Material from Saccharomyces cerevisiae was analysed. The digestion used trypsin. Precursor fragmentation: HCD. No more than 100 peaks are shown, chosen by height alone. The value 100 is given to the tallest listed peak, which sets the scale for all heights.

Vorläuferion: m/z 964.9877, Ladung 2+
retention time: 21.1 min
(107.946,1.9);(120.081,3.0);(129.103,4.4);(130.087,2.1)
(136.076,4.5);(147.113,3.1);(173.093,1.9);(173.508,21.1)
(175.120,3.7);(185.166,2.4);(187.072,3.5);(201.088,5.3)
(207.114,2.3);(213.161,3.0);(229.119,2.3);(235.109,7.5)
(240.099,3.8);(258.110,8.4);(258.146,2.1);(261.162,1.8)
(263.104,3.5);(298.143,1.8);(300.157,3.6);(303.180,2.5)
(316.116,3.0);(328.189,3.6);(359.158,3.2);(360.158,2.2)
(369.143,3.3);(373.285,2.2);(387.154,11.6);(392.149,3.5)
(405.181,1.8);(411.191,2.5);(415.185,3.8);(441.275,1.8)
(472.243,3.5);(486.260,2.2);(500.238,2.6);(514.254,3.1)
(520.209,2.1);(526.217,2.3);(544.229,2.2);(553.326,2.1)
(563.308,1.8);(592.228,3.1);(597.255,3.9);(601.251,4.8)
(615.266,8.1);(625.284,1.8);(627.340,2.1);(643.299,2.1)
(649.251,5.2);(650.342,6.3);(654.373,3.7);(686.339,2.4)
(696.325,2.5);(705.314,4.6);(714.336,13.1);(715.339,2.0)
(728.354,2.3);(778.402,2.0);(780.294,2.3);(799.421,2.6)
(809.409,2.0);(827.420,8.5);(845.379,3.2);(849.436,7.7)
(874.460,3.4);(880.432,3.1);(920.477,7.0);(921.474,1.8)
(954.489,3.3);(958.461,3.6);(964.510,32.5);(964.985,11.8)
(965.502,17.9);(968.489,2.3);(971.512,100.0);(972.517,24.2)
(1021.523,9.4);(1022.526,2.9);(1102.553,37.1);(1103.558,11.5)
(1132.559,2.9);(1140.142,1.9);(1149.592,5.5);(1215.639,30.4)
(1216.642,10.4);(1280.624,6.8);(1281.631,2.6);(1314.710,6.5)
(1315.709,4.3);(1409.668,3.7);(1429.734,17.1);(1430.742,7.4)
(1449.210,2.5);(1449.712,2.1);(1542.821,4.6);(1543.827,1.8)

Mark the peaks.
175.12: y1 +R
303.18: y2 +Q
553.33: y4 +HL
654.37: y5 +T
874.46: y7 +GY
971.51: y8 +P
486.26: y8++
1102.55: y9 +M
1215.64: y10 +L
1314.71: y11 +V
1429.73: y12 +D
1542.82: y13 +I
201.09: b2 +AE
258.11: b3 +G
387.15: b4 +E
500.24: b5 +I
615.27: b6 +D
714.34: b7 +V
827.42: b8 +L
958.46: b9 +M
799.42: y6-H2O
954.49: y8-NH3
240.10: b3-H2O
369.14: b4-H2O
597.26: b6-H2O
696.33: b7-H2O
809.41: b8-H2O
173.09: a2
359.16: a4
472.24: a5
686.34: a7
964.99: precursor++
185.17: internal-VL-CO
187.07: internal-EG
213.16: internal-VL
229.12: internal-ID
300.16: internal-GEI
316.12: internal-EGE
328.19: internal-IDV
415.19: internal-GEID
441.28: internal-IDVL
136.08: immonium Y
715.34: b7 13C
972.52: y8 13C
1103.56: y9 13C
1216.64: y10 13C
1315.71: y11 13C
1430.74: y12 13C
1543.83: y13 13C

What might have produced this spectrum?
1) AEGEIDVLMPGYTHLQR (near certain)

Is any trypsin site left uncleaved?
Missed cleavages: none.